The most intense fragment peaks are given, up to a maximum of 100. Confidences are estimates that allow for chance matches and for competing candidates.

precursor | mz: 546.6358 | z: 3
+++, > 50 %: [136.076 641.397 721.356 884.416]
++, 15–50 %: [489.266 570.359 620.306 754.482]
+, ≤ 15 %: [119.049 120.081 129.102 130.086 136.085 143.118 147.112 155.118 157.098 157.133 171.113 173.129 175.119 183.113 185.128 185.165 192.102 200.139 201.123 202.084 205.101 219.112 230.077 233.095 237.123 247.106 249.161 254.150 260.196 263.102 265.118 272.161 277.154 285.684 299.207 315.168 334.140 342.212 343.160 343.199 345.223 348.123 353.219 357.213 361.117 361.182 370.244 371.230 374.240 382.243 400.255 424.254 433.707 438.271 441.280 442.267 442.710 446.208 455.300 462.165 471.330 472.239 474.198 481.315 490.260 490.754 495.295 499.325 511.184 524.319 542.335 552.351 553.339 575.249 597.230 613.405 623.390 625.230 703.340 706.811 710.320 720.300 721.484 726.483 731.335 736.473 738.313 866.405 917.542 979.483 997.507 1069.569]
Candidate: KAVTVAAIYTMDNIK [99%]
Modified residues: none; Chemical formula: C73H124N18O22S; Error: -0.2 ppm; Share of listed intensity explained: 86%; Protein: Membrane protein involved in aromatic hydrocarbon degradation (Pden_0590, A1AZK8); Organism: Paracoccus denitrificans; Order not fixed by the main ion series: K1-A2
Peak labels:
mz,ion
129.102,y1-H2O
130.086,y1-NH3
136.076,immonium Y
143.118,int. AV-CO
147.112,y1
157.133,int. AI-CO
171.113,int. AV
173.129,int. VT-CO
183.113,b2-NH3
185.128,int. AI
200.139,b2
201.123,int. VT
202.084,int. DN-CO
205.101,int. TM-CO
230.077,int. DN
233.095,int. TM
237.123,int. YT-CO
247.106,int. YT-H2O
249.161,int. IY-CO
254.150,int. AVT-H2O
260.196,y2
265.118,int. YT
272.161,int. AVT
277.154,int. IY
285.684,b6(2+)
299.207,b3
343.160,int. DNI
343.199,int. TVAA
348.123,int. TMD
357.213,y3-NH3
361.117,int. MDN
361.182,y6(2+)
371.230,int. AVTV
374.240,y3
382.243,b4-H2O
400.255,b4
433.707,y7-H2O(2+)
442.710,y7(2+)
462.165,int. TMDN
471.330,a5
472.239,y4-NH3
474.198,int. MDNI
481.315,b5-H2O
489.266,y4
499.325,b5
511.184,int. YTMD
552.351,b6-H2O
553.339,b6-NH3
570.359,b6
613.405,a7
620.306,y5
623.390,b7-H2O
641.397,b7
703.340,y6-H2O
721.356,y6
726.483,a8
736.473,b8-H2O
754.482,b8
866.405,y7-H2O
884.416,y7
917.542,b9
979.483,y8-H2O
997.507,y8

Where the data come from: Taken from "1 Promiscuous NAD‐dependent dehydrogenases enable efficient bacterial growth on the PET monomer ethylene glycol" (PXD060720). Source organism: Paracoccus denitrificans SD1. Experimental condition: material: cells. The proteins had been digested by trypsin. The instrument in this experiment was Orbitrap Exploris 480; ions were fragmented by HCD.